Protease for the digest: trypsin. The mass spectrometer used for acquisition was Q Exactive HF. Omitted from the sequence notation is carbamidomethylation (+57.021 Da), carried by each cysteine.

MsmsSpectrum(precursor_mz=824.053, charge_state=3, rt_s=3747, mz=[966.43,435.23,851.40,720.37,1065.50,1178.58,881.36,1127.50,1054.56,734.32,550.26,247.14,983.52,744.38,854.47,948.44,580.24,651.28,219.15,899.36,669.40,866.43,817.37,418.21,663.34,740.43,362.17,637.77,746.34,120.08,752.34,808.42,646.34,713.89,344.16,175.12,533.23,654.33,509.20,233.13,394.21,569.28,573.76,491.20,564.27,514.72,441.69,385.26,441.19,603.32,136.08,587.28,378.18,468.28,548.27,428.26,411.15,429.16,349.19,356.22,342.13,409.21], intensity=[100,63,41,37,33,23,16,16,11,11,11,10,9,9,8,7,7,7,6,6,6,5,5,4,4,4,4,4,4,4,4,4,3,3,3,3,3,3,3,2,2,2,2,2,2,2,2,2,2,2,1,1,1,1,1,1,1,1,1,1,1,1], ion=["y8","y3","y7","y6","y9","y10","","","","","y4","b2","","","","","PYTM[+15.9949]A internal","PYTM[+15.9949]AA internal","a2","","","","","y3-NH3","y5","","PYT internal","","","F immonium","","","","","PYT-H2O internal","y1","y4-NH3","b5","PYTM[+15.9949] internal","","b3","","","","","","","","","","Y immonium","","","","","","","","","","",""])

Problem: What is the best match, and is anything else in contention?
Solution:
1. VFFPYTM[+15.9949]AATM[+15.9949]LVDMGIDPYR (confident)

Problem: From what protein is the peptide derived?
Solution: 3-hydroxyacyl-CoA dehydrogenase (PPAR00522_LOCUS4198, A0A7S0UTE4, Polytomella parva), residues 500 to 520.

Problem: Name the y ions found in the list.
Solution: y1, y3, y4, y5, y6, y7, y8, y9 and y10.